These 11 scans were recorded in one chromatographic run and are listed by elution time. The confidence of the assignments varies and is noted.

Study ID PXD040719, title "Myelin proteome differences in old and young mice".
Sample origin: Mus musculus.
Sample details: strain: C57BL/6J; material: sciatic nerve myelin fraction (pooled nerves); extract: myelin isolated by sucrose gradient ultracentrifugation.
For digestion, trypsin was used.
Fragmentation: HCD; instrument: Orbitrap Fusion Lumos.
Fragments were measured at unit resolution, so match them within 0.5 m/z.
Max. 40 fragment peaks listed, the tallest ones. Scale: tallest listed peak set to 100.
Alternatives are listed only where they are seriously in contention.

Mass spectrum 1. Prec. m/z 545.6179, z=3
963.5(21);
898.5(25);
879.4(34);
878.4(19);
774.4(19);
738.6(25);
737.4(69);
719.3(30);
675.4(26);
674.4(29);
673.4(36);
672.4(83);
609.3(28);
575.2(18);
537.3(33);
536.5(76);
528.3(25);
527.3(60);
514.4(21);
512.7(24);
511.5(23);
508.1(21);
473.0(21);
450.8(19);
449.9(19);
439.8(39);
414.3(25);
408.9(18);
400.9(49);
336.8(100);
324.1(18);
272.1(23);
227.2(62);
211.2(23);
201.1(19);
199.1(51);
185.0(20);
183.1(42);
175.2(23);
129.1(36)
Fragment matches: y7^2 at 336.8 | y7 at 672.4 | b7 at 737.4 | y1-H2O at 129.1 | y7 M+1 at 673.4 | b7-H2O at 719.3 | y9 at 898.5 | b7 M+1 at 738.6 | b4 at 414.3 | b9 at 963.5 | y10^2 at 514.4 | y9^2 at 449.9 | b8-H2O^2 at 408.9 | y6 at 575.2
Match: KTPSPPEPEPAGTAQK, fairly high, 90%
PTMs: none
Theoretical neutral mass: 1633.8312 Da
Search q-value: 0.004
Protein: Breast carcinoma-amplified sequence 1 homolog (Bcas1, Q80YN3)

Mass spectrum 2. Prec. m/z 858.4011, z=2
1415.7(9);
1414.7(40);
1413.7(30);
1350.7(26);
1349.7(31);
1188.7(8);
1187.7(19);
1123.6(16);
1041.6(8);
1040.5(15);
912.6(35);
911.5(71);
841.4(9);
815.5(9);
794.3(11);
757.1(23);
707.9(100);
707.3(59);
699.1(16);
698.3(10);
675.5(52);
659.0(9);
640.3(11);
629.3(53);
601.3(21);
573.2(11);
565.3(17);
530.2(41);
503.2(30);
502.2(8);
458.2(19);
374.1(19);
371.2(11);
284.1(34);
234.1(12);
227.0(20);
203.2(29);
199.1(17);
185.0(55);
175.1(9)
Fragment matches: y8 at 911.5 | y12^2 at 707.3 | b6 at 675.5 | y8 M+1 at 912.6 | b3-H2O at 284.1 | y12 at 1413.7 | b2 at 203.2 | y13^2 at 757.1 | y4 at 458.2 | y10 at 1187.7 | y9 at 1040.5 | y2 at 234.1 | y3 at 371.2 | y5 at 573.2 | y11^2 at 659.0 | a2 at 175.1 | y9 M+1 at 1041.6 | y10 M+1 at 1188.7
Match: TTVPEM[+15.9949]EPLQDSHSK isolated at M+1, fairly high, 95%
PTMs: oxidation on M6
Theoretical neutral mass: 1713.7880 Da
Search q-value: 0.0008
Protein: Peripherin (Prph, P15331)

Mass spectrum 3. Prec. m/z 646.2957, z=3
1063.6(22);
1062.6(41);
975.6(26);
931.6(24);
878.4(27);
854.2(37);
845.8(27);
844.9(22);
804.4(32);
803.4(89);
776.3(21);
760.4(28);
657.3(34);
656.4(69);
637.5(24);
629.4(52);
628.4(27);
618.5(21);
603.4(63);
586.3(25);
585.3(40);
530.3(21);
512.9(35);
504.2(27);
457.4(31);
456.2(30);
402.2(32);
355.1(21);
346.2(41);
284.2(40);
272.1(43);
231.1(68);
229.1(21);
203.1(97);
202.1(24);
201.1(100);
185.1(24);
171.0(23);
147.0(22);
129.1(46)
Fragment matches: a2 at 203.1 | y7 at 803.4 | y6 at 656.4 | b2 at 231.1 | y1-H2O at 129.1 | b3 at 346.2 | y2 at 284.2 | y5 at 585.3 | y15^2 at 854.2 | y6 M+1 at 657.3 | y7 M+1 at 804.4 | y7^2 at 402.2 | y4 at 456.2 | b8 at 878.4 | b9^2 at 504.2 | y8 at 931.6 | y1 at 147.0 | y15-H2O^2 at 844.9 | y9^2 at 530.3 | y3 at 355.1 | y4^2 at 229.1
Match: TEDMKN[+0.9840]SAQQFAETAHK, fairly high, 90%
PTMs: deamidation on N6
Theoretical neutral mass: 1935.8633 Da
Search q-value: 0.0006
Protein: Syntaxin-binding protein 6 (Stxbp6, Q8R3T5)

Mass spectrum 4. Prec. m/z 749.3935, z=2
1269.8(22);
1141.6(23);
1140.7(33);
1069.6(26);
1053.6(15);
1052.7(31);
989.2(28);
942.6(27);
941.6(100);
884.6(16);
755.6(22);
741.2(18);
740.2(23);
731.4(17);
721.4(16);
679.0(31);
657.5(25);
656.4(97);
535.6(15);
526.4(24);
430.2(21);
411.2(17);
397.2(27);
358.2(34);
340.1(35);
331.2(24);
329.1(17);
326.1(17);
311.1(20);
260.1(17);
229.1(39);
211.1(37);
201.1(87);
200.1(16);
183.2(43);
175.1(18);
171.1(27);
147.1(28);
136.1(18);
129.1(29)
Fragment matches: y9 at 941.6 | y6 at 656.4 | a2 at 201.1 | b2 at 229.1 | b2-H2O at 211.1 | b3-H2O at 340.1 | b3 at 358.2 | y11 at 1140.7 | y1-H2O at 129.1 | y1 at 147.1 | y9 M+1 at 942.6 | y10 at 1069.6 | y6 M+1 at 657.5 | y10-H2O^2 at 526.4 | y3 at 331.2 | y11 M+1 at 1141.6 | p-H2O^2 at 740.2 | y12 at 1269.8 | y7 at 755.6 | y4 at 430.2 | y2 at 260.1 | b4-H2O at 411.2 | y8 at 884.6 | y10^2 at 535.6
Match: EVEAQGEVPEVALK, high, 99%
PTMs: none
Theoretical neutral mass: 1496.7722 Da
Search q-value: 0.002
Protein: Periaxin (Prx, O55103)

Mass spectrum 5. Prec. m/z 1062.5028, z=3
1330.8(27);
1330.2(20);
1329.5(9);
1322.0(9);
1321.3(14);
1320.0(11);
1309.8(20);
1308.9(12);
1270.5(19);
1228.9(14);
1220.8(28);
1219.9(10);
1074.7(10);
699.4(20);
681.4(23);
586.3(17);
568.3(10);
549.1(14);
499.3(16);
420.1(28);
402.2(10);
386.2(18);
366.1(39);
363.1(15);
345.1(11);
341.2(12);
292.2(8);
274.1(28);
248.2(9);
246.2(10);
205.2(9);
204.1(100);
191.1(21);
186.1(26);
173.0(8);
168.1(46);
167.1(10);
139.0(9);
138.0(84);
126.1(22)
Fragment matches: y5 at 420.1 | b6-H2O at 681.4 | y2 at 191.1 | b6 at 699.4 | b3 at 386.2 | b5 at 586.3 | b4 at 499.3 | y4 at 363.1 | y6 at 549.1 | y4-H2O at 345.1 | y5-H2O at 402.2 | b22^2 at 1219.9 | b5-H2O at 568.3 | b20^2 at 1074.7 | y3 at 248.2 | y2-H2O at 173.0
Match: TFHLSLPDVELTSPVSSHAEYQVVEGDGDG, fairly high, 90%
PTMs: none
Theoretical neutral mass: 3184.4837 Da
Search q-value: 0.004
Protein: Periaxin (Prx, O55103)

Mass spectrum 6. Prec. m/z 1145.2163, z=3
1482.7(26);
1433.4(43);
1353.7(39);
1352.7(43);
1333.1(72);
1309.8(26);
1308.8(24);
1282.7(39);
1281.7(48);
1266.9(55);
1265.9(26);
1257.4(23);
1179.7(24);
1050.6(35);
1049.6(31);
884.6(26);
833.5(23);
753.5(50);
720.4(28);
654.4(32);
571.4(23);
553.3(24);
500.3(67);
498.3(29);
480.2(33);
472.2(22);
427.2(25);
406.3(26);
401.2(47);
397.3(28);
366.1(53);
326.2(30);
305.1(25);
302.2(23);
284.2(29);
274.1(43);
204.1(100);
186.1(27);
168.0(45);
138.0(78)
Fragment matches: b5 at 500.3 | b8-H2O at 753.5 | y12 at 1281.7 | b4 at 401.2 | y13 at 1352.7 | y13 M+1 at 1353.7 | y12 M+1 at 1282.7 | y10 at 1049.6 | y7 at 720.4 | y24^2 at 1265.9 | y4 at 406.3 | b9-H2O at 884.6 | y3 at 305.1 | y8 at 833.5 | a3 at 302.2 | a6 at 571.4 | y24-H2O^2 at 1257.4
Match: VTEAVVATMPEGLTPDLVQEACESELNEATGTK isolated at M+1, low, 60%; alternatively VTEAVVATMPEGLTPDLVQ[+0.9840]EACESELNEATGTK, very low, 5%

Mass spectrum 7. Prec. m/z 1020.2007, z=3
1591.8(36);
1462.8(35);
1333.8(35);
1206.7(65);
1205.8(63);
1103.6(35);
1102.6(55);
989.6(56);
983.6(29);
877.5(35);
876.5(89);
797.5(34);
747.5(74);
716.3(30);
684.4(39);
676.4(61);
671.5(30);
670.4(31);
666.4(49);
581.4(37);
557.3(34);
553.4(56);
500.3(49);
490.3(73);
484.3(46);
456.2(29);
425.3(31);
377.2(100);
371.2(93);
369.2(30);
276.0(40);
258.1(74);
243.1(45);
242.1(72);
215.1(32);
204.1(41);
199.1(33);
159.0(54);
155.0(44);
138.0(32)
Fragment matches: y3 at 377.2 | b3 at 371.2 | y7 at 876.5 | y6 at 747.5 | y4 at 490.3 | b2 at 242.1 | y10 at 1205.8 | y5 at 676.4 | y8 at 989.6 | b5-H2O at 553.4 | y9 at 1102.6 | imm(W) at 159.0 | b6-H2O at 666.4 | b4 at 484.3 | b6 at 684.4 | y13 at 1591.8 | y9 M+1 at 1103.6 | y7 M+1 at 877.5 | y12 at 1462.8 | y11 at 1333.8 | b7 at 797.5 | b8 at 983.6 | a4 at 456.2
Match: LQEISILWQELLEEQCLLEAWLTEK isolated at M+1, high, 99%
PTMs: none
Theoretical neutral mass: 3056.5780 Da
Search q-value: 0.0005
Protein: Utrophin (Utrn, E9Q6R7)

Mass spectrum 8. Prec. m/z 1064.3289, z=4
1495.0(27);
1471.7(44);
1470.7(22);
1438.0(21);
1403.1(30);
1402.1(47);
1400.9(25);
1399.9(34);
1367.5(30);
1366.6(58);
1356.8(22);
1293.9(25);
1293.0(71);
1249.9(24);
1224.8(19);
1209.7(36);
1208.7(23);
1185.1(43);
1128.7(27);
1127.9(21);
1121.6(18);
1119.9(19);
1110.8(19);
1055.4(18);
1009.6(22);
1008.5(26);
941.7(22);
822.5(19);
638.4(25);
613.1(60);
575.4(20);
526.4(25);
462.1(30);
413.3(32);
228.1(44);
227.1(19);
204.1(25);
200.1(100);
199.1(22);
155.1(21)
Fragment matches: a2 at 200.1 | y23^2 at 1293.0 | y24^2 at 1366.6 | y25^2 at 1402.1 | b2 at 228.1 | y21^2 at 1185.1 | y12 at 1399.9 | y4 at 462.1 | y12 M+1 at 1400.9 | y20^2 at 1127.9 | y5 at 575.4 | b8-H2O at 822.5 | b21^2 at 1121.6
Match: NLPSEVISLTLVNAAFSEIQDGAFSHLPLLQFLLLNSNK isolated at M+1, low, 50%

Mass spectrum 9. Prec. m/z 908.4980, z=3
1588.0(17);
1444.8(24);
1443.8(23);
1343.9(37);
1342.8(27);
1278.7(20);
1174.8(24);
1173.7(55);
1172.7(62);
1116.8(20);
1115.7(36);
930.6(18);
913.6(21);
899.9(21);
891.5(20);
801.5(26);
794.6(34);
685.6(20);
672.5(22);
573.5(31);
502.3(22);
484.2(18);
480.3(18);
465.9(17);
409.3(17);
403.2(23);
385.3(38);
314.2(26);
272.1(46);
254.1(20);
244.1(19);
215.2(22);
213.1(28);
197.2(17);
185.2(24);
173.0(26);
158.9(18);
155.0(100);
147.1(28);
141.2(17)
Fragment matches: y10 at 1172.7 | y10 M+1 at 1173.7 | b3-H2O at 272.1 | b4-H2O at 385.3 | y9 at 1115.7 | y5 at 573.5 | y1 at 147.1 | y12 at 1342.8 | y3-NH3 at 314.2 | y7 at 801.5 | y13 M+1 at 1444.8 | y13 at 1443.8 | b4 at 403.2 | y6 at 672.5 | b5 at 502.3 | y9 M+1 at 1116.8 | b9-H2O at 930.6
Match: STTIVIAYVMTVTGLGWQEVLEAIK isolated at M+1, fairly high, 90%
PTMs: none
Theoretical neutral mass: 2721.4663 Da
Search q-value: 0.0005
Protein: Dual specificity protein phosphatase 15 (Dusp15, Q8R4V2)

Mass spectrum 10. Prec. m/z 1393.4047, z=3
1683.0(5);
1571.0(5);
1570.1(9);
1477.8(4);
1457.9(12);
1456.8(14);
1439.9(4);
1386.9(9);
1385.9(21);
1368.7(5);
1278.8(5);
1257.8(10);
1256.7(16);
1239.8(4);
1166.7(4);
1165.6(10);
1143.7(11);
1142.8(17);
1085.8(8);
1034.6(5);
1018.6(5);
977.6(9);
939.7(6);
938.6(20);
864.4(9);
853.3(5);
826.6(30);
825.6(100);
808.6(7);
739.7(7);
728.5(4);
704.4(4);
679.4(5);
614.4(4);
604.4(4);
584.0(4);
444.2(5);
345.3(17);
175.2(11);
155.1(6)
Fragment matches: y8 at 825.6 | y8 M+1 at 826.6 | y13 at 1385.9 | y9 at 938.6 | y11 at 1142.8 | y3 at 345.3 | y12 at 1256.7 | y14 at 1456.8 | y14 M+1 at 1457.9 | y1 at 175.2 | y11 M+1 at 1143.7 | y12 M+1 at 1257.8 | b11 at 1165.6 | b9 at 977.6 | y15 at 1570.1 | y13 M+1 at 1386.9 | b8 at 864.4 | y10 at 1085.8 | y8-NH3 at 808.6 | y9 M+1 at 939.7 | y4 at 444.2 | b12 at 1278.8 | y16 at 1683.0 | b6 at 679.4 | y13-NH3 at 1368.7 | b10 at 1034.6 | y15 M+1 at 1571.0 | b14 at 1477.8 | y7 at 728.5 | b11 M+1 at 1166.7 | y14-NH3 at 1439.9
Match: LISMAYGQIGMIQALGGFFSYFVILAENGFLPGNLVGIR isolated at M+1, fairly high, 90%
PTMs: none
Theoretical neutral mass: 4176.1944 Da
Protein: Sodium/potassium-transporting ATPase subunit alpha-3 (Atp1a3, Q6PIC6)

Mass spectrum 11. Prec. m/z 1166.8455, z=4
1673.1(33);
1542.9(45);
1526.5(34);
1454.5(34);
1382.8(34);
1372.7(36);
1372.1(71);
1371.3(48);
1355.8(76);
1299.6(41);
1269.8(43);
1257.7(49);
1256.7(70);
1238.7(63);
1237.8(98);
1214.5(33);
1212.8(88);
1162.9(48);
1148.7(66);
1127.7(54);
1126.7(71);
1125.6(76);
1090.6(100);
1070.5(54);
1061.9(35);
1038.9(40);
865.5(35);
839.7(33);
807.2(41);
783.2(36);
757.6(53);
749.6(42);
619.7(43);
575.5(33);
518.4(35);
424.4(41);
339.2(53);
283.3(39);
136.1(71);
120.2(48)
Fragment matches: b10 at 1090.6 | b11 at 1237.8 | y21^2 at 1212.8 | y12 at 1355.8 | y10 at 1125.6 | imm(Y) at 136.1 | y11 at 1256.7 | b11 M+1 at 1238.7 | y11 M+1 at 1257.7 | imm(F) at 120.2 | y24^2 at 1371.3 | y26^2 at 1526.5 | b12-H2O at 1382.8 | y14 at 1673.1
Match: TGTSWAFILLFYLVFYGFLTAMFSLTMWVMLQTVSDHTPK isolated at M+1, fairly high, 90%
PTMs: none
Theoretical neutral mass: 4662.3445 Da
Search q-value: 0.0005
Protein: Sodium/potassium-transporting ATPase subunit beta-2 (Atp1b2, P14231)